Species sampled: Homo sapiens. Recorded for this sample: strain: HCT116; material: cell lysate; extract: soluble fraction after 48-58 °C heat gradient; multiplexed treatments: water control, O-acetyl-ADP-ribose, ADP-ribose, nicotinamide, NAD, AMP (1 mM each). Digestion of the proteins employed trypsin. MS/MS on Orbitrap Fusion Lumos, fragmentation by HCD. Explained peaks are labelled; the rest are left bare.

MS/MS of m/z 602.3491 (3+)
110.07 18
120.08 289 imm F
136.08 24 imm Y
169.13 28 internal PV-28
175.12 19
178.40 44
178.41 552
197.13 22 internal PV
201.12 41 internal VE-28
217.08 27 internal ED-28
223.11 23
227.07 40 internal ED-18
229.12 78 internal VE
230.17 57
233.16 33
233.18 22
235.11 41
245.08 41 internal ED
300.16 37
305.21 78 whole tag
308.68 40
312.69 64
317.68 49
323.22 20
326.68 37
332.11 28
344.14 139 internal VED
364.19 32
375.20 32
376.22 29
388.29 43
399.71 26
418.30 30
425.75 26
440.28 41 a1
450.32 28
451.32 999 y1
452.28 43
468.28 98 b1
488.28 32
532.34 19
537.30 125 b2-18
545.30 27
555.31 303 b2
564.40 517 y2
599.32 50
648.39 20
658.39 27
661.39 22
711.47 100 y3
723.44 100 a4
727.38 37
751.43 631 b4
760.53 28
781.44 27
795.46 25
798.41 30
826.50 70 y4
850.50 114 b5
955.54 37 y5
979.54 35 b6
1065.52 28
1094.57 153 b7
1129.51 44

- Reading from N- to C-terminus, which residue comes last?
  It is lysine (K).

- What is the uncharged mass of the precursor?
  Subtract 1.00728 from the m/z and multiply the result by 3: 1804.025 Da.

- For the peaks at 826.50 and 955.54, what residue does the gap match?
  The gap amounts to 129.04; the matching residue is glutamate (E) at residue mass 129.04.

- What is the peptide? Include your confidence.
  [TMTpro]-YSPVVEDFIK[TMTpro]
Estimated probability: 0.99
Not ruled out: n/a

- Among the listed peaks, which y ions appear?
  y1, y2, y3, y4 and y5.